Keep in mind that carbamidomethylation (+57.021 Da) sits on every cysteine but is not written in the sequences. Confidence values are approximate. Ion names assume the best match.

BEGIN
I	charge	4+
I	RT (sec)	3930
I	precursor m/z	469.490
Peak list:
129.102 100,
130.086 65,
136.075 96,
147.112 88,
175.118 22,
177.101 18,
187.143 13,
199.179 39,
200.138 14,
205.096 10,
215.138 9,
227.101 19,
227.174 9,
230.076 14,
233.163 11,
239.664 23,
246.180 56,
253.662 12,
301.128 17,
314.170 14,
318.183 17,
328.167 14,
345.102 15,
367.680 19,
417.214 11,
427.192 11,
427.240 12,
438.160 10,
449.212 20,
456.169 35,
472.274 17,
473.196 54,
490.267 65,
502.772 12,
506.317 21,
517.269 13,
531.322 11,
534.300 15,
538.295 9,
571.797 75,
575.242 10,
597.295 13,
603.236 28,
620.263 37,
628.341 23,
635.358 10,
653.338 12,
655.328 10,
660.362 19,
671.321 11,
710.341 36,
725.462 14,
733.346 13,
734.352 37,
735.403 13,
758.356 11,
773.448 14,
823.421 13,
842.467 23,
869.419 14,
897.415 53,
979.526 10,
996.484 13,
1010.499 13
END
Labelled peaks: 129.102 [y1-H2O], 130.086 [y1-NH3], 136.075 [imm. Y], 147.112 [y1], 227.101 [b2-NH3], 230.076 [internal DN], 246.180 [y2], 301.128 [internal YH], 345.102 [internal DND], 456.169 [b4-NH3], 472.274 [y4], 473.196 [b4], 490.267 [y8^2], 571.797 [y9^2], 603.236 [b5-NH3], 620.263 [b5], 628.341 [y10^2], 733.346 [b6], 842.467 [y7], 979.526 [y8]
First choice: KDNDFIYHDRVPEVK 0.99
Modifications: none
Calculated monoisotopic mass: 1873.9323 Da
Explained intensity: 55%
Taxon: Sparus aurata
Measured neutral mass: 1873.931 Da

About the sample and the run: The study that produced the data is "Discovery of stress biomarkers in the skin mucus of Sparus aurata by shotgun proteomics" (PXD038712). Source organism: Sparus aurata. Conditions of this sample: material: skin mucus; treatment: hypoxia. Digestion of the proteins employed trypsin. The instrument was Q Exactive.